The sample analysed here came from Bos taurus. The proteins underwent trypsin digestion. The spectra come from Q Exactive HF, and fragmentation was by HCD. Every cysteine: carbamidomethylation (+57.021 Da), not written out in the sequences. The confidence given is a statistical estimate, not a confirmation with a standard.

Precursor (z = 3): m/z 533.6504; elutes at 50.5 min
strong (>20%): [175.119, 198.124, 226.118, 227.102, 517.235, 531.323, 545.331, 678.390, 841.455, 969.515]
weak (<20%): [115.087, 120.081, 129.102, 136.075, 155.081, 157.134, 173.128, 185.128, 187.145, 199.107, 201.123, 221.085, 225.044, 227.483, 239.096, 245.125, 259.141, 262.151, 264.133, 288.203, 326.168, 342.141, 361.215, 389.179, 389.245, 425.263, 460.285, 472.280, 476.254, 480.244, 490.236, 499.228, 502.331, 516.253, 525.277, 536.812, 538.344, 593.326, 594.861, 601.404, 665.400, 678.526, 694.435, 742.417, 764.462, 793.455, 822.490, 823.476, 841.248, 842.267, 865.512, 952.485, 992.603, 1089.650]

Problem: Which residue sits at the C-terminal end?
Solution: R (arginine).

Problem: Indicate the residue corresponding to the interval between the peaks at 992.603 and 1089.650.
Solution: Gap of 97.047 observed, consistent with residue mass 97.053 for proline (P).

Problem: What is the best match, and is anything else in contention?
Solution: LAPEVPGLQGVLHLR
P(correct): 0.99

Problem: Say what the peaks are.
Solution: 175.119 (y1 +R), 288.203 (y2 +L), 425.263 (y3 +H), 538.344 (y4 +L), 694.435 (y6 +GV), 822.490 (y7 +Q), 992.603 (y9 +GL), 1089.650 (y10 +P), 545.331 (y10++), 594.861 (y11++ +V), 472.280 (y13+++ +PE), 185.128 (b2 +LA), 536.812 (y10-NH3++), 157.134 (a2)